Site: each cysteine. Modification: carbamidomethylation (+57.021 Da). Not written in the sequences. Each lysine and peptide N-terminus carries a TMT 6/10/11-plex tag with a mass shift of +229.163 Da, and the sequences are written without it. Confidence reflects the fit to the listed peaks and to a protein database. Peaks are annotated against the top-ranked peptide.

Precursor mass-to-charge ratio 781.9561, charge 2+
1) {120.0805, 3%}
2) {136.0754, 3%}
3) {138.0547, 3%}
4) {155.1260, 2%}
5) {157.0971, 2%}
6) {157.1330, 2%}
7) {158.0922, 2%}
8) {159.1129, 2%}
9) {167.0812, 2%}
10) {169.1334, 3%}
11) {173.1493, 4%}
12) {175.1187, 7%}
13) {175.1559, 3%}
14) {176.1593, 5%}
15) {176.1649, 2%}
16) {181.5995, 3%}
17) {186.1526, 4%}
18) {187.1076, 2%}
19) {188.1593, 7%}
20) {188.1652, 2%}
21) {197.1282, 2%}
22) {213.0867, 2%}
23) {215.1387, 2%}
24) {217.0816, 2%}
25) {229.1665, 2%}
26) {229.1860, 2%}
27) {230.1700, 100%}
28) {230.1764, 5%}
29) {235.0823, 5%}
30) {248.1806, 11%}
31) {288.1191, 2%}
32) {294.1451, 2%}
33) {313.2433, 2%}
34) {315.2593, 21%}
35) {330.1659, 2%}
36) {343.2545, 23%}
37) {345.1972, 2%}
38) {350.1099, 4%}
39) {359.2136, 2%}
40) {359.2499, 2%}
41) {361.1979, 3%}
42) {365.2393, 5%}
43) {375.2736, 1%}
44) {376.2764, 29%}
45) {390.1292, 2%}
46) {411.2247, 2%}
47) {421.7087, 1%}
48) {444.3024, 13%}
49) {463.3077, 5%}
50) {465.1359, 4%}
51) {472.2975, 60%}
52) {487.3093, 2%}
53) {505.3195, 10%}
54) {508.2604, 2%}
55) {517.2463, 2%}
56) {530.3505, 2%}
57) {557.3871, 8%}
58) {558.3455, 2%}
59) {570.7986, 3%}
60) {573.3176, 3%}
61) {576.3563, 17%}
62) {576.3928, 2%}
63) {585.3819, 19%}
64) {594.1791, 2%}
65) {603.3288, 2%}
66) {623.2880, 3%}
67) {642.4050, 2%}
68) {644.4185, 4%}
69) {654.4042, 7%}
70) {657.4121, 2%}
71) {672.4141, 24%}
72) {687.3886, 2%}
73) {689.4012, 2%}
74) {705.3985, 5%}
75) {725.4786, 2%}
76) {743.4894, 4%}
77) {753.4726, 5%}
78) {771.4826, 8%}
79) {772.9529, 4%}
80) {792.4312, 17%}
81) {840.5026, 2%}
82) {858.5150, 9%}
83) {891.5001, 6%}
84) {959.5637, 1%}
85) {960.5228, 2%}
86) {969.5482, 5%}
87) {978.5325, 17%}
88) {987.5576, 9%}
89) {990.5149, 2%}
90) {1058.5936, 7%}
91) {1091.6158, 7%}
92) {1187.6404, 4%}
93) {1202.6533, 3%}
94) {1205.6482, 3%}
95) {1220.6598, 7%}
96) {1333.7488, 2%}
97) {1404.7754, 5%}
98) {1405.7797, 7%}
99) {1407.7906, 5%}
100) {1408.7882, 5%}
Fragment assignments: 376.2764 y1, 505.3195 y2, 576.3563 y3, 705.3985 y4, 792.4312 y5, 891.5001 y6, 978.5325 y7, 1091.6158 y8, 1220.6598 y9, 343.2545 b1, 472.2975 b2, 585.3819 b3, 672.4141 b4, 771.4826 b5, 858.5150 b6, 987.5576 b7, 1058.5936 b8, 1187.6404 b9, 359.2499 y1-NH3, 487.3093 y2-H2O, 558.3455 y3-H2O, 687.3886 y4-H2O, 960.5228 y7-H2O, 1202.6533 y9-H2O, 654.4042 b4-H2O, 753.4726 b5-H2O, 840.5026 b6-H2O, 969.5482 b7-H2O, 315.2593 a1, 444.3024 a2, 557.3871 a3, 644.4185 a4, 743.4894 a5, 959.5637 a7, 772.9529 prec-H2O++, 159.1129 internal-SV-CO, 187.1076 internal-SV, 217.0816 internal-SE, 288.1191 internal-SEA, 330.1659 internal-EIS, 230.1700 whole tag
Interpretation: IEISVSEAEK - 0.99
Elemental formula: C63[13C]8H121N13[15N]2O23
Error: +0.5 ppm
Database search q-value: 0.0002

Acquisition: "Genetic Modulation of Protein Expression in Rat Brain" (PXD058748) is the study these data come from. The analysed material came from Rattus norvegicus. Sample details: material: whole brain. enzyme=trypsin. The peptide ions were fragmented by HCD; the mass spectrometer was Orbitrap Fusion.